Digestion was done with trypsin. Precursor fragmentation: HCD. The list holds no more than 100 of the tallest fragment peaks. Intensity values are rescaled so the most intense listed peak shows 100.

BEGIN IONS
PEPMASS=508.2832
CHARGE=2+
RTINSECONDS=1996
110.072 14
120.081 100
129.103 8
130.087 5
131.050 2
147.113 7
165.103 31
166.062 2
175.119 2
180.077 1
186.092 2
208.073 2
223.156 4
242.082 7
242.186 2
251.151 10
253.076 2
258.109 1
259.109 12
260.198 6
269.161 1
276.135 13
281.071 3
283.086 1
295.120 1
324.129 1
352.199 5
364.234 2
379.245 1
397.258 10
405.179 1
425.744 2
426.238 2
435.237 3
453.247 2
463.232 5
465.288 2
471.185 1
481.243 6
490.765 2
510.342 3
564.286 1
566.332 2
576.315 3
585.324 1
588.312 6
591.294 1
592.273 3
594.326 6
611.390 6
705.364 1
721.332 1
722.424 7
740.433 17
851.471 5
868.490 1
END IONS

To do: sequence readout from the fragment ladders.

Neutral mass 1014.552 Da (precursor m/z 508.2832, 2+).

Beginning at water plus a proton (19.018), read the y ions from the C-terminus:
y1 147.113: +128.095 = K
y2 260.198: +113.085 = L/I
y3 397.258: +137.060 = H
y4 510.342: +113.084 = L/I
y5 611.390: +101.048 = T
y6 740.433: +129.043 = E
y7 868.490: +128.057 = Q
Last y -> MH+ (whole peptide): 147.07 = F

The b series goes from the N-terminus, and its starting value is a proton (1.007):
b2 276.135: +275.128 = a gap that may be F + Q, or K + M(+15.99) (this step gives no order)
b3 405.179: +129.044 = E

Peptide match FQETLHLK; calc. mass 1014.550 Da. The mass differences alone cannot distinguish L from I.

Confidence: 99%
Fragment ions: {"y1": 147.113, "y2": 260.198, "y3": 397.258, "y4": 510.342, "y5": 611.390, "y6": 740.433, "y7": 868.490, "b2": 276.135, "b3": 405.179, "y1-18": 129.103, "y1-17": 130.087, "y2-18": 242.186, "y3-18": 379.245, "y6-18": 722.424, "y7-17": 851.471, "y7-18(2+)": 425.744, "y7-17(2+)": 426.238, "b2-17": 259.109, "int(LH-28)": 223.156, "int(LH)": 251.151, "int(QE)": 258.109, "int(TLH)": 352.199, "int(LHL)": 364.234, "int(ETLH)": 481.243, "imm(H)": 110.072, "imm(F)": 120.081}